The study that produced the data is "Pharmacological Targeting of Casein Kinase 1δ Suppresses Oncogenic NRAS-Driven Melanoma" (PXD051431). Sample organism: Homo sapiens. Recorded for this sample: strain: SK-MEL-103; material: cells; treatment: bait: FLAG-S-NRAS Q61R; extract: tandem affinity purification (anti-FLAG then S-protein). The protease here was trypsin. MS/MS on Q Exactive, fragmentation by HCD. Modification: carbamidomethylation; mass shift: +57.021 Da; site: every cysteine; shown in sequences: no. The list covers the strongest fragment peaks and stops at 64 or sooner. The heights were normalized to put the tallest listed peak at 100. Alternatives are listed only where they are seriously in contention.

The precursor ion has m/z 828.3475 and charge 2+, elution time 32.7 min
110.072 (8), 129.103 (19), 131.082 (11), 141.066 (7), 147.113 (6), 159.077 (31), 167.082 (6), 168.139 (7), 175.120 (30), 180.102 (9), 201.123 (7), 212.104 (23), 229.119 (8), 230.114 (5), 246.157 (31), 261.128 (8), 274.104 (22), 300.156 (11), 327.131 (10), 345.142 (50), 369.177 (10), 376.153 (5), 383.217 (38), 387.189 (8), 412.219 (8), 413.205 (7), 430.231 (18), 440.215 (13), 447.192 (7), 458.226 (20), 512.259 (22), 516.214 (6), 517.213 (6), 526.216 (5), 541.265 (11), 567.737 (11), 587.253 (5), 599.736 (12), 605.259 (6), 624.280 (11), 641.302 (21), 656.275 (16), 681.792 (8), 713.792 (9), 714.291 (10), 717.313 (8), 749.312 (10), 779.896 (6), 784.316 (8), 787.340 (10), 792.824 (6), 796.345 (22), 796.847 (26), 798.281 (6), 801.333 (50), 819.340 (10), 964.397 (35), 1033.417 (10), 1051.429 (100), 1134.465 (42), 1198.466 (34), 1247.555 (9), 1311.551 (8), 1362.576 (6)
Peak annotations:
175.120 → y1
246.157 → y2
383.217 → y3
512.259 → y4
641.302 → y5
801.333 → y6
964.397 → y7
1051.429 → y8
526.216 → y8++
1198.466 → y9
599.736 → y9++
1311.551 → y10
656.275 → y10++
713.792 → y11++
749.312 → y12++
792.824 → y13++
159.077 → b2
230.114 → b3
345.142 → b4
458.226 → b5
605.259 → b6
624.280 → y5-NH3
1033.417 → y8-H2O
517.213 → y8-H2O++
1134.465 → y9-CH4SO
567.737 → y9-CH4SO++
1247.555 → y10-CH4SO
1362.576 → y11-CH4SO
681.792 → y11-CH4SO++
717.313 → y12-CH4SO++
141.066 → b2-H2O
212.104 → b3-H2O
327.131 → b4-H2O
440.215 → b5-H2O
541.265 → b6-CH4SO
587.253 → b6-H2O
131.082 → a2
430.231 → a5
796.345 → precursor-CH4SO++
819.340 → precursor-H2O++
201.123 → internal DL-CO
229.119 → internal DL
261.128 → internal LM[+15.9949]
274.104 → internal SAD
300.156 → internal ADL
376.153 → internal DLM[+15.9949]
387.189 → internal SADL
447.192 → internal ADLM[+15.9949]
110.072 → imm(H)
714.291 → y11++ isotope
796.847 → precursor-CH4SO++ isotope
Likeliest peptide: ASADLM[+15.9949]SYCEEHAR, probability 99%
Mods: oxidation on M6
Error: +5.4 ppm
Share of listed intensity explained: 89%
Cleavages seen: 13 of 13
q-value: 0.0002
From protein: Guanine nucleotide-binding protein G(I)/G(S)/G(O) subunit gamma-12 (GNG12, Q9UBI6)
Protein positions: 35-48
Residues whose order the peaks leave open: none